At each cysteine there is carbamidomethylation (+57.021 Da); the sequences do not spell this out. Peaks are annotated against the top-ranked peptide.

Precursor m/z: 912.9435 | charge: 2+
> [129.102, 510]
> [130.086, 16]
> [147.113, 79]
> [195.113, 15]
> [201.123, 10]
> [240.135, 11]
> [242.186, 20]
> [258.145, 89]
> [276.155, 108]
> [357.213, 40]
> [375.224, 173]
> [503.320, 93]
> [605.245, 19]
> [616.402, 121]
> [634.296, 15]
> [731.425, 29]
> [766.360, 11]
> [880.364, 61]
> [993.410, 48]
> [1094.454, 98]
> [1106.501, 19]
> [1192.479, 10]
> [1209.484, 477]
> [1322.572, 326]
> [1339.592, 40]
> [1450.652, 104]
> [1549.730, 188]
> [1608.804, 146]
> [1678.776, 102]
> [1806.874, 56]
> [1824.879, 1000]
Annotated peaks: 129.102 = y1-H2O+, 130.086 = y1-NH3+, 147.113 = y1+, 242.186 = int. IK, 258.145 = y2-H2O+, 276.155 = y2+, 357.213 = y3-H2O+, 375.224 = y3+, 503.320 = y4+, 605.245 = b11++, 616.402 = y5+, 634.296 = b6+, 731.425 = y6+, 766.360 = b14-H2O++, 880.364 = b8+, 1094.454 = b10+, 1209.484 = b11+, 1322.572 = b12+, 1450.652 = b13+, 1549.730 = b14+, 1608.804 = y14+, 1678.776 = b15+, 1824.879 = parent+
What it could be: {"TDGGFRMDVDDIKVEK": "high"}
PTMs: none; Elemental formula: C77H125N21O28S; Calculated mass: 1823.8724 Da; Bonds covered: 9 of 15; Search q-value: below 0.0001; Protein's organism: Nitrososphaera viennensis; Precursor neutral mass: 1823.872 Da; Stretches of unproven order: T1-D2, G3-R6, M7-D8, V9-D10

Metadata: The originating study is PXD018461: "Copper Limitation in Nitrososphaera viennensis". organism=Nitrososphaera viennensis EN76. The study examines how the soil ammonia-oxidizing archaeon Nitrososphaera viennensis responds to copper limitation induced by the chelator TETA. Transcriptomics compared copper-limited and copper-replete cultures. Proteomics covered only two copper-limited cultures harvested on day 13, with no control proteomes. Conditions of this sample: strain: EN76; material: cells; treatment: copper limitation (TETA chelator); time: 13 days; extract: TRIzol protein extract. enzyme=trypsin. Instrument used: Q Exactive Plus. These are deconvoluted peaks, so an ion of higher charge, the precursor included, can appear at its 1+ m/z.